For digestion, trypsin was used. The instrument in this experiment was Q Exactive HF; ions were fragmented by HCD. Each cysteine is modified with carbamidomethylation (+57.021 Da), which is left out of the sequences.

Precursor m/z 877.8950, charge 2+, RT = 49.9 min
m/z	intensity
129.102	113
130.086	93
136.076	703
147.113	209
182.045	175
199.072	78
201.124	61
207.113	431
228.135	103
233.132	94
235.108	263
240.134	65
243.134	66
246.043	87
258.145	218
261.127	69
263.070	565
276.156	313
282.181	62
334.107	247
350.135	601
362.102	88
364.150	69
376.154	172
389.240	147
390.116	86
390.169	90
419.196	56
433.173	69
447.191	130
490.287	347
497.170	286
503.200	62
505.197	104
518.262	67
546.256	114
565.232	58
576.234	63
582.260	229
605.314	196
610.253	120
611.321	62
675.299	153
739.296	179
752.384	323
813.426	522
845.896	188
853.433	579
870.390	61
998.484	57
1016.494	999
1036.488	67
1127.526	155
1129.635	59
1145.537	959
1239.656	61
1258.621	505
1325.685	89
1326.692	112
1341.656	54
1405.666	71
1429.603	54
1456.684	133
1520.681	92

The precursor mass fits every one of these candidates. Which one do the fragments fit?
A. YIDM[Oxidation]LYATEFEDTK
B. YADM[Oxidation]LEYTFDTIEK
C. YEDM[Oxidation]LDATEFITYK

B; YADM[Oxidation]LEYTFDTIEK. A count of matched b and y ions gives 1 for A, 17 for B and 1 for C.

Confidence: 0.99
Marked peaks: 129.102 -> y1-H2O | 130.086 -> y1-NH3 | 136.076 -> imm(Y) | 147.113 -> y1 | 207.113 -> a2 | 233.132 -> int. M[Oxidation]L-CO | 235.108 -> b2 | 243.134 -> int. LE | 258.145 -> y2-H2O | 261.127 -> int. M[Oxidation]L | 263.070 -> int. DM[Oxidation] | 276.156 -> y2 | 334.107 -> int. ADM[Oxidation] | 350.135 -> b3 | 364.150 -> int. TFD | 376.154 -> int. DM[Oxidation]L | 389.240 -> y3 | 390.169 -> int. M[Oxidation]LE | 433.173 -> b4-CH4SO | 447.191 -> int. ADM[Oxidation]L | 490.287 -> y4 | 497.170 -> b4 | 505.197 -> int. DM[Oxidation]LE | 546.256 -> b5-CH4SO | 582.260 -> a5 | 605.314 -> y5 | 610.253 -> b5 | 675.299 -> b6-CH4SO | 739.296 -> b6 | 752.384 -> y6 | 845.896 -> precursor-CH4SO++ | 853.433 -> y7 | 998.484 -> y8-H2O | 1016.494 -> y8 | 1127.526 -> y9-H2O | 1145.537 -> y9 | 1258.621 -> y10 | 1341.656 -> y11-CH4SO | 1405.666 -> y11 | 1456.684 -> y12-CH4SO | 1520.681 -> y12